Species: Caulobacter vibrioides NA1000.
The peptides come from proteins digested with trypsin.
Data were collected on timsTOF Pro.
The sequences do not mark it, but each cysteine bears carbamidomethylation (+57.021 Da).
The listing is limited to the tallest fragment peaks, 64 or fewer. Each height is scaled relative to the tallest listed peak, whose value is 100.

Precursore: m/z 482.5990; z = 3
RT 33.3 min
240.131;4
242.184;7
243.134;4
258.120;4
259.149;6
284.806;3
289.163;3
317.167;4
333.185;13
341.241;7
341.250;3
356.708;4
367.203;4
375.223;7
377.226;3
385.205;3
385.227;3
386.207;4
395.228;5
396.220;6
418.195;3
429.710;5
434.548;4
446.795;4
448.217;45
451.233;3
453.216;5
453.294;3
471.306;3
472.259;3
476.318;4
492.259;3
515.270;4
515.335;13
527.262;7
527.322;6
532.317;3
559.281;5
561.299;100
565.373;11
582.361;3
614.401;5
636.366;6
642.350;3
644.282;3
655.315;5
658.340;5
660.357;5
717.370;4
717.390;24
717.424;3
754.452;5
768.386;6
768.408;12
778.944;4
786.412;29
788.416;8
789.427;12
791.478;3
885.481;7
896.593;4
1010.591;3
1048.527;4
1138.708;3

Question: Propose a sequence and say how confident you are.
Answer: EKVIGMAGVLDSAR
Confidence: 0.99

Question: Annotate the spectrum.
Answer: 240.131: b_2-H2O; 333.185: y_3; 341.250: internal KVI; 385.205: b_8-NH3²⁺; 386.207: y_8-NH3²⁺; 448.217: y_4; 451.233: y_9-H2O²⁺; 527.322: b_5; 561.299: y_5; 642.350: y_6-H2O; 660.357: y_6; 717.390: y_7; 768.408: b_8-H2O; 786.412: b_8; 788.416: y_8; 885.481: b_9